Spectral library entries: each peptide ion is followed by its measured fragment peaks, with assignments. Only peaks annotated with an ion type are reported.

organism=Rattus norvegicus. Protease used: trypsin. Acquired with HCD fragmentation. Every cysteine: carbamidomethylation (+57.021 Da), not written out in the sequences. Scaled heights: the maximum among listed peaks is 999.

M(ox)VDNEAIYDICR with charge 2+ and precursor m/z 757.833
136.075 <120> = imm(Y); 175.119 <150> = y1;
219.115 <943> = a2; 247.110 <397> = b2;
298.137 <70> = b3-CH4SO; 335.148 <198> = y2;
359.116 <64> = int(DNE); 362.136 <280> = b3;
430.153 <68> = int(DNEA); 448.233 <200> = y3;
476.177 <130> = b4; 541.224 <69> = b5-CH4SO;
563.259 <332> = y4; 588.196 <55> = b5-NH3;
605.220 <292> = b5; 659.229 <74> = b6-NH3;
676.257 <164> = b6; 725.830 <117> = parent-CH4SO^2;
726.321 <999> = y5; 748.824 <69> = parent-H2O^2;
772.318 <60> = b7-NH3; 789.342 <70> = b7;
839.402 <613> = y6; 910.437 <914> = y7;
1039.486 <233> = y8; 1153.526 <218> = y9;
1251.521 <73> = y10-NH3; 1268.553 <579> = y10
Certainty: very strong, 99%